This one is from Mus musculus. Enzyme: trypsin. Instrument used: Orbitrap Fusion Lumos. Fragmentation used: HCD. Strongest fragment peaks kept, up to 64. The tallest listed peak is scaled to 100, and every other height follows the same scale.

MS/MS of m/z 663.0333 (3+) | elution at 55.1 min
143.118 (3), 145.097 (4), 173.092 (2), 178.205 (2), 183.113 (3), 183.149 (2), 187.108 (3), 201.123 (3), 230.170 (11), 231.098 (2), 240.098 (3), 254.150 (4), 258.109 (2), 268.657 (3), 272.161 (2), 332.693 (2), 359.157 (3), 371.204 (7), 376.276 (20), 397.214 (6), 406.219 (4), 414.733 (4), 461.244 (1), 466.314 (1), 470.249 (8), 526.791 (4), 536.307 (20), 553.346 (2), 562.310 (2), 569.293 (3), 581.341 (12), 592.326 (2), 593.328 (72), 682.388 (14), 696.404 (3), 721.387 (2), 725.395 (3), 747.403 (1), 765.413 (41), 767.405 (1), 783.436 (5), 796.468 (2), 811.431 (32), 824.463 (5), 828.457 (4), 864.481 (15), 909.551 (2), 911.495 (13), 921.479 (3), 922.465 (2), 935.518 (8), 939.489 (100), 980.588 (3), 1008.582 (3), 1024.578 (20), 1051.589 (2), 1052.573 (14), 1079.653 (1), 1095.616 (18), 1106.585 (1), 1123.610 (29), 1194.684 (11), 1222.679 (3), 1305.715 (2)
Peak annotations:
376.276	y1 +K[+229.1629]
536.307	y2 +C[+57.0215]
268.657	y2 2+
593.328	y3 +G
765.413	y5 +TA
864.481	y6 +V
935.518	y7 +A
1305.715	y10 +EQI
371.204	b3 +DVR
581.341	b5 +PI
682.388	b6 +T
811.431	b7 +E
406.219	b7 2+
939.489	b8 +Q
470.249	b8 2+
1052.573	b9 +I
526.791	b9 2+
1123.610	b10 +A
562.310	b10 2+
1222.679	b11 +V
747.403	y5-H2O
397.214	b7-H2O 2+
921.479	b8-H2O
922.465	b8-NH3
461.244	b8-H2O 2+
1106.585	b10-NH3
187.108	a2
553.346	a5
783.436	a7
911.495	a8
1024.578	a9
1095.616	a10
1194.684	a11
145.097	int. TA-CO
173.092	int. TA
183.113	int. VT-H2O
201.123	int. VT
231.098	int. TE
240.098	int. EQ-H2O
254.150	int. AVT-H2O
258.109	int. EQ
272.161	int. AVT
359.157	int. TEQ
466.314	int. VRPI
569.293	int. PITEQ
230.170	tag ion
Top hit: DVRPITEQIAVTAGC[+57.0215]K[+229.1629]
Posterior probability: 0.99
Modified residues: carbamidomethylation on C15 and a TMT 6/10/11-plex tag on K16 | Monoisotopic mass: 1986.0771 Da | Error: +0.5 ppm | Share of listed intensity explained: 92% | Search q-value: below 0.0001 | From protein: Carboxylesterase 1F (Ces1f, Q91WU0) | Species: Mus musculus | Measured neutral mass: 1986.078 Da